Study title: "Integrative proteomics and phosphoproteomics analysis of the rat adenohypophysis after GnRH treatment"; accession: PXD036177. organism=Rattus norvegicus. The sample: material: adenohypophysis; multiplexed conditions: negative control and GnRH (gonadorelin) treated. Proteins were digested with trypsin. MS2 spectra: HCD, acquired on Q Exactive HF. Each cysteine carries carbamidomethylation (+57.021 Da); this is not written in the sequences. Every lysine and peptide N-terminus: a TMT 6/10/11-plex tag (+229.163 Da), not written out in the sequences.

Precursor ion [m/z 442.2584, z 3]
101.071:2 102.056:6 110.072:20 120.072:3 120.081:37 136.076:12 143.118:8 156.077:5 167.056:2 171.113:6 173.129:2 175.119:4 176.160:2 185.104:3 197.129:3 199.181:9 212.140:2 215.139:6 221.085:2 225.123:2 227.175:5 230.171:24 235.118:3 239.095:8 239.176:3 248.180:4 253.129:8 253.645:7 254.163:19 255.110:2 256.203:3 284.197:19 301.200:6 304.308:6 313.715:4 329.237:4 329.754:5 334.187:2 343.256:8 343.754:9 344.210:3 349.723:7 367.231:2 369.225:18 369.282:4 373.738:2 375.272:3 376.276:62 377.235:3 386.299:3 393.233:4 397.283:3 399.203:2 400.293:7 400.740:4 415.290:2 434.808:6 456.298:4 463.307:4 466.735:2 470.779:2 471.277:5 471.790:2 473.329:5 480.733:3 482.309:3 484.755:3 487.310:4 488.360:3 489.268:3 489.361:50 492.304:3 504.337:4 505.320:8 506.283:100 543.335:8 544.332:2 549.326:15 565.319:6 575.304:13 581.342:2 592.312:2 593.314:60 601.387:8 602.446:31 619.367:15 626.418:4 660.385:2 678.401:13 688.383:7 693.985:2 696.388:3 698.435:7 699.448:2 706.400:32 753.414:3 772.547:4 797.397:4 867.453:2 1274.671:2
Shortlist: {"FESILPRPH": "high, 99%"}
Molecular formula: C59[13C]4H98N15[15N]O15
Bonds covered: 7 of 8
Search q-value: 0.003
From protein: ATP-dependent RNA helicase A (Dhx9, A0A8I6ABZ7)
Location: 478-486
Observed mass: 1323.753 Da
Specificity: one end was not made by the enzyme
Peak labels: 506.283 [b2], 593.314 [b3], 120.081 [imm(F)], 706.400 [b4], 230.171 [tag ion], 110.072 [imm(H)], 619.367 [y5], 678.401 [a4], 575.304 [b3-H2O], 253.129 [y2], 253.645 [y4^2+], 688.383 [b4-H2O], 565.319 [a3], 102.056 [imm(E)], 156.077 [y1], 377.235 [b1], 235.118 [y2-H2O]